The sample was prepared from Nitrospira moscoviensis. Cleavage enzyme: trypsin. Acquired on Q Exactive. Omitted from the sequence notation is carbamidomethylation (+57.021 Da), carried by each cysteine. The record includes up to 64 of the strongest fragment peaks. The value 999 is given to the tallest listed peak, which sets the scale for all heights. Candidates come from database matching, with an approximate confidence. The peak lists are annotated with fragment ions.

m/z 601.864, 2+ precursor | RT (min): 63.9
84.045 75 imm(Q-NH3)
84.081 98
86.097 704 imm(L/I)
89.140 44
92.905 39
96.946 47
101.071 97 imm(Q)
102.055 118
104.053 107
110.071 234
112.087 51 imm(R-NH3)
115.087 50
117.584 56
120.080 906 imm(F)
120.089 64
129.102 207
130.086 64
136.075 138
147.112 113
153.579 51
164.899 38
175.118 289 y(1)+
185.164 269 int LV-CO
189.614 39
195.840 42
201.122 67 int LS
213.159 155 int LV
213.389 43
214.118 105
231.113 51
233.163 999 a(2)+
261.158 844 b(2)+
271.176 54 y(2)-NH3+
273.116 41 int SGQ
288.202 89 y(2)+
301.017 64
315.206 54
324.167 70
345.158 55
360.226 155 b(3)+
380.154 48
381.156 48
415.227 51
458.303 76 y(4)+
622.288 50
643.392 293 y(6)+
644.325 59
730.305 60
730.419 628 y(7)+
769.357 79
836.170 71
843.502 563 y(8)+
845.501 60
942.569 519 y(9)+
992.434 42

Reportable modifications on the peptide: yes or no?
Modifications to report: none.

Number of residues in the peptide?
11 amino acid residues.

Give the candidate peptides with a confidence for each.
FLVLSGQAVIR, 99%

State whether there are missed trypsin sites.
Missed cleavages: none.

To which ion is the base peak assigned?
m/z 233.163, ion a(2)+, the first 2 residues (FL), charge 1+, minus CO.

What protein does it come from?
Uncharacterized protein (NITMOv2_3488, A0A0K2GFZ4), residues 294 to 304.